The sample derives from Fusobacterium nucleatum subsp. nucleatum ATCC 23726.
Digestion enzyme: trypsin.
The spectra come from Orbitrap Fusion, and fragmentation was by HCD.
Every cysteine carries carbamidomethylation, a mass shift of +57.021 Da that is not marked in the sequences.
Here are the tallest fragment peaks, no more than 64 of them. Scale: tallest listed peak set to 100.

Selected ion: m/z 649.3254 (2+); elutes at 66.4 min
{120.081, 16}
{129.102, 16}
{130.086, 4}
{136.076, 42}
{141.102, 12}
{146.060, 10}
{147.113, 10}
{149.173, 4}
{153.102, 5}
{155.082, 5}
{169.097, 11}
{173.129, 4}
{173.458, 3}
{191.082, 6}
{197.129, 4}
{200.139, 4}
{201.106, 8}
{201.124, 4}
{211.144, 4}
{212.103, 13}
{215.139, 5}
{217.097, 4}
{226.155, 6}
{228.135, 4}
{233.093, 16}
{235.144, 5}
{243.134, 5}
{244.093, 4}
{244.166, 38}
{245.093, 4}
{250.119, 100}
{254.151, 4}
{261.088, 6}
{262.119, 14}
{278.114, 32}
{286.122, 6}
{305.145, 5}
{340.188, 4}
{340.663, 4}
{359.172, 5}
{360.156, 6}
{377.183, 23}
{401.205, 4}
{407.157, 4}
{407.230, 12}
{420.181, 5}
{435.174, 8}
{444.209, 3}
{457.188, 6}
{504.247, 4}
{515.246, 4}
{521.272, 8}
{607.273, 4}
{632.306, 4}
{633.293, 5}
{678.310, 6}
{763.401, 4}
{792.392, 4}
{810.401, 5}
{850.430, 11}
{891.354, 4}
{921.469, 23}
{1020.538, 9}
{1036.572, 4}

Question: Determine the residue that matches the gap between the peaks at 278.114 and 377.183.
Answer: Taking the difference yields 99.069, in agreement with valine (V), residue mass 99.068.

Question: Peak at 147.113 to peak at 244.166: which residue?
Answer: Subtraction gives 97.053, which matches the residue mass of proline (P) (97.053).

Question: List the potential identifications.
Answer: NYVASIENYPK (99%)

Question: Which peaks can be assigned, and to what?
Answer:
129.102 → y_1-H2O+
130.086 → y_1-NH3+
136.076 → imm(Y)
147.113 → y_1+
173.129 → int SI-CO
201.124 → int SI
215.139 → int IE-CO
226.155 → y_2-H2O+
243.134 → int IE
244.093 → int EN
244.166 → y_2+
250.119 → a_2+
261.088 → b_2-NH3+
278.114 → b_2+
359.172 → b_3-H2O+
360.156 → b_3-NH3+
377.183 → b_3+
401.205 → int ASIE
407.157 → int ENY
407.230 → y_3+
444.209 → int SIEN
504.247 → y_4-NH3+
521.272 → y_4+
632.306 → y_5-H2O+
633.293 → y_5-NH3+
763.401 → y_6+
850.430 → y_7+
921.469 → y_8+
1020.538 → y_9+

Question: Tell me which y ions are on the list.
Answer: y1, y2, y3, y4, y6, y7, y8 and y9.

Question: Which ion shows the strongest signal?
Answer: The annotation at m/z 250.119 is a_2+, which stands for the first 2 residues (NY), charge 1+, minus CO.